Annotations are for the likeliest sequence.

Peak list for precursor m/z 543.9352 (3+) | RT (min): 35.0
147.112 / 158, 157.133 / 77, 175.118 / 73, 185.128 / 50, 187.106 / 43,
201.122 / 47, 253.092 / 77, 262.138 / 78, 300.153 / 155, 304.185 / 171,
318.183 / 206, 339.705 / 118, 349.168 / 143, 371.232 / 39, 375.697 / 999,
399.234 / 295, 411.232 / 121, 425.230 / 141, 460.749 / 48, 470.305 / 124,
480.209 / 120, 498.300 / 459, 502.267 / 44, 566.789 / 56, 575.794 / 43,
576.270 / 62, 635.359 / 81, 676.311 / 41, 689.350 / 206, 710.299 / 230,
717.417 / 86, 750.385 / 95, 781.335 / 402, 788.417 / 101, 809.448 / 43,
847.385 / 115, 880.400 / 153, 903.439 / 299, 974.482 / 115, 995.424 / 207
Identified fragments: 147.112 = y_1 | 253.092 = int. HD | 262.138 = y_2 | 318.183 = b_5(2+) | 349.168 = y_3 | 375.697 = b_6(2+) | 399.234 = b_3 | 425.230 = b_7(2+) | 460.749 = b_8(2+) | 470.305 = a_4 | 480.209 = y_4 | 498.300 = b_4 | 502.267 = b_9-H2O(2+) | 566.789 = b_10-H2O(2+) | 575.794 = b_10(2+) | 635.359 = b_5 | 676.311 = b_12-NH3(2+) | 710.299 = y_6 | 750.385 = b_6 | 781.335 = y_7 | 880.400 = y_8 | 995.424 = y_9
Peptide candidates:
* RLEVHDVATEMSDK (confidence 0.99)
Modified residues: none
Theoretical neutral mass: 1628.7828 Da
Explained intensity: 69%
Precursor neutral mass: 1628.784 Da
Order taken from the database: R1-E3, T9-E10

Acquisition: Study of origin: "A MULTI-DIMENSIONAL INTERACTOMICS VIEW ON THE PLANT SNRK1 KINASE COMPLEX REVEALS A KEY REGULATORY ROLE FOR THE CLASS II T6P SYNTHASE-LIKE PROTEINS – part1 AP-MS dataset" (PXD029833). The sample under study is from Arabidopsis thaliana. Protease used: trypsin.